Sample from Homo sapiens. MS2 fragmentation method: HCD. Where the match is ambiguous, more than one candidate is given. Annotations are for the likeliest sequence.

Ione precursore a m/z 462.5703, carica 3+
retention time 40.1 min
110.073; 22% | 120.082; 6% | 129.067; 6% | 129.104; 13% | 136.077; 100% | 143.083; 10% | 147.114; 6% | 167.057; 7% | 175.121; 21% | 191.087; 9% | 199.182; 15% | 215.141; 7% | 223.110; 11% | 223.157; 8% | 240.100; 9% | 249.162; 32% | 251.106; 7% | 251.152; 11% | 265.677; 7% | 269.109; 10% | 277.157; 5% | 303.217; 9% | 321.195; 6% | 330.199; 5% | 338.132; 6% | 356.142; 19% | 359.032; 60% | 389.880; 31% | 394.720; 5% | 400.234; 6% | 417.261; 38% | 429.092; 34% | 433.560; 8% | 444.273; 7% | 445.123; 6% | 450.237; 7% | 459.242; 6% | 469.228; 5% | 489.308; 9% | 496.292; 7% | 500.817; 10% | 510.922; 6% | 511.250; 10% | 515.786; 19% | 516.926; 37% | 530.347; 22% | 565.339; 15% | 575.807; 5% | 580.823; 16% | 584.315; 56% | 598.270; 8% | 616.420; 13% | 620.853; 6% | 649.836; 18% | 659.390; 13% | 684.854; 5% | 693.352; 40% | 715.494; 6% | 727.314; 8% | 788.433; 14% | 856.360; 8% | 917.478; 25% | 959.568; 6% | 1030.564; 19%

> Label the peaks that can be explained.
y1 +R 175.12
y2 +K 303.22
y3 +N 417.26
y4 +I 530.35
y4++ 265.68
y5 +E 659.39
y5++ 330.20
y6 +E 788.43
y6++ 394.72
y7 +E 917.48
y7++ 459.24
y8 +L 1030.56
y8++ 515.79
y9++ +H 584.32
y9+++ 389.88
y10++ +M 649.84
y10+++ 433.56
b3 +SMH 356.14
b4 +L 469.23
b5 +E 598.27
b6 +E 727.31
b7 +E 856.36
y3-NH3 400.23
y5-H2O++ 321.20
y7-H2O++ 450.24
y9-NH3++ 575.81
b3-H2O 338.13
a2 191.09
precursor++ 693.35
immonium H 110.07

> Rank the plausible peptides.
SMHLEEEINKR
Reliability: 0.99